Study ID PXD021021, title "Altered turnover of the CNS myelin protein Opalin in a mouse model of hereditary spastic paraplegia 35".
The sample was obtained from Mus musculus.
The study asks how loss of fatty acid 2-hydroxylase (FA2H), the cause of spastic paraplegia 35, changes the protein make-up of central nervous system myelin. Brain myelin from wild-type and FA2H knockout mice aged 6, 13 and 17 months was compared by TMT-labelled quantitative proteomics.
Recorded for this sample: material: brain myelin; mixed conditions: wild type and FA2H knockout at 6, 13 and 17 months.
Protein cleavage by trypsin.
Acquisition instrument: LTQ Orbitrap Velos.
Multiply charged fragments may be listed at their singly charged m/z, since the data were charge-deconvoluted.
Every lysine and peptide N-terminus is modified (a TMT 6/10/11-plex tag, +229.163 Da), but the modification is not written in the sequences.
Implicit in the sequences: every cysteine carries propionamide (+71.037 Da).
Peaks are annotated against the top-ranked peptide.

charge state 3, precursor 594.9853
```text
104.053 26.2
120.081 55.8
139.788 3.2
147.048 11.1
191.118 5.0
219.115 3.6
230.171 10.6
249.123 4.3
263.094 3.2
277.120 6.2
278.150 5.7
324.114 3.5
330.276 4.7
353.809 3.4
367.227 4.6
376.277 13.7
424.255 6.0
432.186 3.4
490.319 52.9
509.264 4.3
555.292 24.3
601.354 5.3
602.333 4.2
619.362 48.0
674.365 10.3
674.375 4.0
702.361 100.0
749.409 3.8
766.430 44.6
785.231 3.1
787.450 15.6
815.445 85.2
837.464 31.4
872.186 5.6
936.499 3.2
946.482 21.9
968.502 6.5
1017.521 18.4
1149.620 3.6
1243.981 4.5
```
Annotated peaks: 104.05 = imm M | 120.08 = imm F | 191.12 = int AF-CO | 219.12 = int AF | 230.17 = intact tag | 249.12 = int FE-CO | 277.12 = int FE | 278.15 = b3^2 | 367.23 = b1 | 376.28 = y1 | 424.26 = b2 | 490.32 = y2 | 509.26 = b7^2 | 555.29 = b3 | 601.35 = y3-H2O | 602.33 = y3-NH3 | 619.36 = y3 | 674.37 = a4 | 702.36 = b4 | 749.41 = y4-NH3 | 766.43 = y4 | 787.45 = a5 | 815.45 = b5 | 837.46 = y5 | 946.48 = b6 | 968.50 = y6 | 1017.52 = b7
Proposed peptide: HGMFLMAFENK (prob. 99%)
Modified residues: only the fixed ones; Molecular formula: C76[13C]8H129N17[15N]2O19S2; Theoretical neutral mass: 1781.9363 Da; Error: -1.2 ppm; Matched intensity: 92%; Cleavages seen: 10 of 10; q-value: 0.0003; Protein: Guanine nucleotide-binding protein subunit alpha-12 (Gna12, P27600); Residues: 125-135; Taxon: Mus musculus; Observed mass: 1781.934 Da